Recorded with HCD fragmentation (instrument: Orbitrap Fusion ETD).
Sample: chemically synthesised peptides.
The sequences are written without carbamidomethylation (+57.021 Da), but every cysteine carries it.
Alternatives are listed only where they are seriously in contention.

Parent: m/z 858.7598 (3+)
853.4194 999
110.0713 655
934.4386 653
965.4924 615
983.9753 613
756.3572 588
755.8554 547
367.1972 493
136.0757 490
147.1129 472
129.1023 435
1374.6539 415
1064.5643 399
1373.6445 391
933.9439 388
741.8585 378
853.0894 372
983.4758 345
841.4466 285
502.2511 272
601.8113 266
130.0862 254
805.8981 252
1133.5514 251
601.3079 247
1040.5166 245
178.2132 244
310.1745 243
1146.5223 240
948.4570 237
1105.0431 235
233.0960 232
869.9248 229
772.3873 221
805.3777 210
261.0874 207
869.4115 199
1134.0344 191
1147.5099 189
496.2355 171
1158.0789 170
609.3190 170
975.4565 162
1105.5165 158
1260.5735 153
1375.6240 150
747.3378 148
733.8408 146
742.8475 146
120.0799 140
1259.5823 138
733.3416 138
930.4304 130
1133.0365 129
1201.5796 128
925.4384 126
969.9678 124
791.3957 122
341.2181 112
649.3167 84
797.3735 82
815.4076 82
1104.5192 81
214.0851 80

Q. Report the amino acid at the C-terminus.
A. K = lysine.

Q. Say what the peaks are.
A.
147.11	y1 +K
310.17	y2 +Y
367.20	y3 +G
496.24	y4 +E
609.32	y5 +L
965.49	y8 +QEV
1064.56	y9 +V
1201.58	y10 +H
601.31	y10²⁺
261.09	b2 +ME
930.43	b9
1146.52	b11 +SE
1259.58	b12 +L
1373.64	b13 +N
755.86	b14²⁺ +H
805.38	b15²⁺ +V
869.41	b16²⁺ +Q
933.94	b17²⁺ +E
983.48	b18²⁺ +V
1104.52	b20²⁺ +LE
1133.04	b21²⁺ +G
129.10	y1-H2O
130.09	y1-NH3
948.46	y8-NH3
649.32	y11-H2O²⁺
983.98	y17-H2O²⁺
747.34	b14-NH3²⁺
925.44	b17-NH3²⁺
233.10	a2
853.09	precursor-NH3³⁺
110.07	imm H
136.08	imm Y
601.81	y10²⁺ M+1
756.36	b14²⁺ M+1
853.42	precursor-NH3³⁺ M+1
869.92	b16²⁺ M+1
934.44	b17²⁺ M+1
1133.55	b21²⁺ M+1
1134.03	b21²⁺ M+2
1147.51	b11 M+1
1260.57	b12 M+1
1374.65	b13 M+1

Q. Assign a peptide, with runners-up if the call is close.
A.
1) MEANSGRLASELNHVQEVLEGYK	0.99